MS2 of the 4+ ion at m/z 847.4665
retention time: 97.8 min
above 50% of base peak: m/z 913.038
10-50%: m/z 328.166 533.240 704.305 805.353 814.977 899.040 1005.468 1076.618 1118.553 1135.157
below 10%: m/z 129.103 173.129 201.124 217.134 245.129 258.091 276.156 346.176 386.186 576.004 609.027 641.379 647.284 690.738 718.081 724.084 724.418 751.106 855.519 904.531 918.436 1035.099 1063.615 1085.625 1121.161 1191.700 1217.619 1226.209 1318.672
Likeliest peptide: DSSKRKLTLTRLASAPVPFTVLSLTGNPC(+57.02)KE (good)
Molecular formula: C148H252N42O46S; Matched intensity: 87%; Stretches of unproven order: D1-A15, P28-C29, K30-E31
What each peak is: 913.038: b17^2, 328.166: internal PFT-H2O, 1076.618: b20-H2O^2, 1005.468: y9, 533.240: y4, 805.353: y7, 814.977: b15^2, 1118.553: y10, 704.305: y6, 1135.157: b21^2, 386.186: internal PC(+57.02)K, 346.176: internal PFT, 1035.099: b19^2, 918.436: y8, 245.129: internal PF, 1085.625: b20^2, 724.418: b20^3+i, 258.091: internal PC(+57.02), 641.379: b18^3, 609.027: b17^3, 1226.209: b23-H2O^2, 276.156: y2, 217.134: internal PF-CO, 724.084: b20^3, 1191.700: b22^2, 201.124: internal TV, 647.284: y5, 1217.619: y11, 173.129: internal TV-CO, 904.531: b17-NH3^2, 1318.672: y12, 576.004: b16^3

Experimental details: Enzyme used for proteolysis: Asp-N. Fragment spectra were generated by HCD and measured on Orbitrap Exploris 480.